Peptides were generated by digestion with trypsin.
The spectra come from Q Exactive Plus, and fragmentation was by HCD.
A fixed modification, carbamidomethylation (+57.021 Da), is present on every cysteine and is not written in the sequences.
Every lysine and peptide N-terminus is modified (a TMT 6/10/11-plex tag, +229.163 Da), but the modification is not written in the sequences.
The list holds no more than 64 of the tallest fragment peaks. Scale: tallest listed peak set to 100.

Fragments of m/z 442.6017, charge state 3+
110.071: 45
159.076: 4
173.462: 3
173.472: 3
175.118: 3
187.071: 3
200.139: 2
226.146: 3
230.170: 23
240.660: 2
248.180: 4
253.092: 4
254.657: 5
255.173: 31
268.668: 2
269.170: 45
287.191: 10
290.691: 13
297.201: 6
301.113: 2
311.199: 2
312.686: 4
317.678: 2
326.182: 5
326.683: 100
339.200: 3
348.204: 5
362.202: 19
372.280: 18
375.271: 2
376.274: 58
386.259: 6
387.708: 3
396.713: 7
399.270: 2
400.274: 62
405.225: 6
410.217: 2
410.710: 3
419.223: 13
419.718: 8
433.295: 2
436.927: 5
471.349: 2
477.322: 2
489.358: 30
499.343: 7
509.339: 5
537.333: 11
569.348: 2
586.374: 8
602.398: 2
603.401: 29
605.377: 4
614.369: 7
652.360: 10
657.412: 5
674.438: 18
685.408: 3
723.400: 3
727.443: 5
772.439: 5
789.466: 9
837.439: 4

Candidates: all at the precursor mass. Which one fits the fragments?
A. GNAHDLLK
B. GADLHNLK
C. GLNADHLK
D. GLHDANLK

Answer: D (GLHDANLK).

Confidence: 0.99
Interpreted peaks: y1 +K at 376.274 | y2 +L at 489.358 | y3 +N at 603.401 | y4 +A at 674.438 | y5 +D at 789.466 | b1 +G at 287.191 | b2 +L at 400.274 | b3 +H at 537.333 | b3^2 at 269.170 | b4 +D at 652.360 | b4^2 at 326.683 | b5 +A at 723.400 | b5^2 at 362.202 | b6 +N at 837.439 | b6^2 at 419.223 | y2-H2O at 471.349 | y3-NH3 at 586.374 | y4-NH3 at 657.412 | y5-NH3 at 772.439 | b4-H2O^2 at 317.678 | b6-H2O^2 at 410.217 | b6-NH3^2 at 410.710 | a2 at 372.280 | a3 at 509.339 | precursor-NH3^3 at 436.927 | int(DA-CO) at 159.076 | int(DA) at 187.071 | int(HD) at 253.092 | int(DAN) at 301.113 | H immonium at 110.071 | tag ion at 230.170